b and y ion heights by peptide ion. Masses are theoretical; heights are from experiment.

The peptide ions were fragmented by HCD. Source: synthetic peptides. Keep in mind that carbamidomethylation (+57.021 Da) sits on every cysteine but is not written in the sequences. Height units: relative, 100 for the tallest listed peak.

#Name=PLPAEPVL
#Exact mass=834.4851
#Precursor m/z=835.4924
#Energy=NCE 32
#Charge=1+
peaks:
211.144 ; intensité 32 = b2,
231.170 ; intensité 14 = y2,
308.197 ; intensité 10 = b3,
328.223 ; intensité 100 = y3,
379.234 ; intensité 20 = b4,
457.266 ; intensité 7 = y4,
508.277 ; intensité 52 = b5,
605.329 ; intensité 10 = b6,
625.356 ; intensité 63 = y6
END

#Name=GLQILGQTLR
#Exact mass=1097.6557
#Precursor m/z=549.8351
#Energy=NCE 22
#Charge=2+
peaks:
171.113 ; intensité 10 = b2,
175.119 ; intensité 4 = y1,
288.203 ; intensité 4 = y2,
299.171 ; intensité 49 = b3,
344.211 ; intensité 3 = y6^2,
389.251 ; intensité 7 = y3,
412.255 ; intensité 39 = b4,
464.782 ; intensité 32 = y8^2,
517.309 ; intensité 9 = y4,
521.324 ; intensité 2 = y9^2,
525.340 ; intensité 34 = b5,
574.331 ; intensité 100 = y5,
582.361 ; intensité 5 = b6,
687.415 ; intensité 59 = y6,
710.420 ; intensité 2 = b7,
800.499 ; intensité 43 = y7,
811.467 ; intensité 2 = b8,
924.551 ; intensité 1 = b9,
928.557 ; intensité 8 = y8
END

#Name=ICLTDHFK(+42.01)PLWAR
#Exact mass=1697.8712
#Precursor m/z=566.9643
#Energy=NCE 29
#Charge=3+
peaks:
175.119 ; intensité 3 = y1,
246.156 ; intensité 2 = y2,
274.122 ; intensité 16 = b2,
321.690 ; intensité 3 = y5^2,
432.235 ; intensité 4 = y3,
529.260 ; intensité 5 = b8^2,
545.319 ; intensité 3 = y4,
548.806 ; intensité 13 = y8^2,
606.320 ; intensité 9 = y9^2,
642.372 ; intensité 31 = y5,
656.844 ; intensité 21 = y10^2,
713.385 ; intensité 82 = y11^2,
793.401 ; intensité 100 = y12^2,
812.478 ; intensité 12 = y6,
959.546 ; intensité 10 = y7,
1057.514 ; intensité 2 = b8,
1096.605 ; intensité 3 = y8,
1211.632 ; intensité 2 = y9
END

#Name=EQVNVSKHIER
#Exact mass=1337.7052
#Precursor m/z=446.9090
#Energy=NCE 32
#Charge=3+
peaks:
175.119 ; intensité 42 = y1,
258.108 ; intensité 20 = b2,
277.656 ; intensité 66 = y4^2,
304.162 ; intensité 29 = y2,
341.703 ; intensité 17 = y5^2,
385.219 ; intensité 89 = y6^2,
417.246 ; intensité 58 = y3,
434.754 ; intensité 64 = y7^2,
491.775 ; intensité 100 = y8^2,
541.309 ; intensité 58 = y9^2,
554.305 ; intensité 94 = y4,
682.399 ; intensité 18 = y5,
769.432 ; intensité 59 = y6,
868.500 ; intensité 12 = y7,
982.543 ; intensité 5 = y8
END

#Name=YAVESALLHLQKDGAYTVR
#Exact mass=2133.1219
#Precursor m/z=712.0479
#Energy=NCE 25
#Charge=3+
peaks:
175.119 ; intensité 5 = y1,
235.108 ; intensité 70 = b2,
334.176 ; intensité 17 = b3,
455.243 ; intensité 3 = y8^2,
463.219 ; intensité 6 = b4,
538.298 ; intensité 2 = y4,
575.814 ; intensité 5 = y10^2,
644.344 ; intensité 19 = y11^2,
666.357 ; intensité 10 = y6,
700.886 ; intensité 16 = y12^2,
734.893 ; intensité 2 = b13^2,
757.428 ; intensité 16 = y13^2,
781.384 ; intensité 8 = y7,
792.946 ; intensité 21 = y14^2,
836.462 ; intensité 75 = y15^2,
900.984 ; intensité 100 = y16^2,
909.479 ; intensité 5 = y8,
950.518 ; intensité 95 = y17^2,
986.037 ; intensité 25 = y18^2,
1037.537 ; intensité 5 = y9,
1150.621 ; intensité 5 = y10,
1287.680 ; intensité 3 = y11
END

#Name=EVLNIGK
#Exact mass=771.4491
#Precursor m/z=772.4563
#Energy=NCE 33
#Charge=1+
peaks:
147.113 ; intensité 14 = y1,
204.134 ; intensité 51 = y2,
229.118 ; intensité 67 = b2,
317.218 ; intensité 61 = y3,
342.202 ; intensité 40 = b3,
431.261 ; intensité 62 = y4,
456.245 ; intensité 100 = b4,
544.345 ; intensité 53 = y5,
569.329 ; intensité 33 = b5,
626.351 ; intensité 5 = b6,
643.414 ; intensité 7 = y6
END

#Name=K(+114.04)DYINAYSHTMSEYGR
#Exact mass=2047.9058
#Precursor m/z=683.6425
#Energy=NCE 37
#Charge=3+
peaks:
175.119 ; intensité 29 = y1,
232.140 ; intensité 6 = y2,
358.172 ; intensité 14 = b2,
395.204 ; intensité 32 = y3,
490.716 ; intensité 13 = y8^2,
521.235 ; intensité 15 = b3,
524.246 ; intensité 11 = y4,
534.232 ; intensité 10 = y9^2,
611.278 ; intensité 37 = y5,
615.764 ; intensité 8 = y10^2,
651.283 ; intensité 5 = y11^2,
708.304 ; intensité 13 = y12^2,
742.319 ; intensité 67 = y6,
764.846 ; intensité 9 = y13^2,
819.400 ; intensité 6 = b6,
843.367 ; intensité 100 = y7,
903.891 ; intensité 5 = y15^2,
980.425 ; intensité 47 = y8,
1067.458 ; intensité 71 = y9,
1230.521 ; intensité 33 = y10,
1301.558 ; intensité 14 = y11,
1415.601 ; intensité 23 = y12
END

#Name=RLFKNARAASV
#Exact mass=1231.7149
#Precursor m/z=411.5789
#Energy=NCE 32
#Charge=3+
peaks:
118.086 ; intensité 64 = y1,
205.118 ; intensité 39 = y2,
270.192 ; intensité 34 = b2,
273.182 ; intensité 3 = b4^2,
330.203 ; intensité 9 = b5^2,
365.722 ; intensité 2 = b6^2,
408.738 ; intensité 2 = y8^2,
417.261 ; intensité 56 = b3,
443.772 ; intensité 32 = b7^2,
479.291 ; intensité 28 = b8^2,
503.294 ; intensité 14 = y5,
514.809 ; intensité 69 = b9^2,
545.356 ; intensité 38 = b4,
558.325 ; intensité 100 = b10^2,
574.331 ; intensité 53 = y6,
688.374 ; intensité 56 = y7,
730.436 ; intensité 2 = b6,
816.469 ; intensité 3 = y8,
1028.611 ; intensité 1 = b9
END

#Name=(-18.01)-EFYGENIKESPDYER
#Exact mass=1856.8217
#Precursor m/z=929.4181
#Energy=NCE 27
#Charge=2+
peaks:
175.119 ; intensité 30 = y1,
304.162 ; intensité 9 = y2,
422.171 ; intensité 35 = b3,
467.225 ; intensité 65 = y3,
479.193 ; intensité 37 = b4,
512.241 ; intensité 7 = y8^2,
568.783 ; intensité 4 = y9^2,
582.252 ; intensité 4 = y4,
608.235 ; intensité 30 = b5,
625.804 ; intensité 30 = y10^2,
679.305 ; intensité 61 = y5,
690.326 ; intensité 8 = y11^2,
696.309 ; intensité 1 = b12^2,
718.836 ; intensité 25 = y12^2,
722.278 ; intensité 25 = b6,
766.337 ; intensité 93 = y6,
800.368 ; intensité 20 = y13^2,
835.362 ; intensité 43 = b7,
895.379 ; intensité 94 = y7,
963.457 ; intensité 1 = b8,
1023.474 ; intensité 100 = y8,
1092.500 ; intensité 27 = b9,
1136.558 ; intensité 20 = y9,
1179.532 ; intensité 11 = b10,
1250.601 ; intensité 14 = y10,
1379.644 ; intensité 2 = y11,
1391.611 ; intensité 13 = b12,
1436.665 ; intensité 5 = y12,
1683.717 ; intensité 2 = b14
END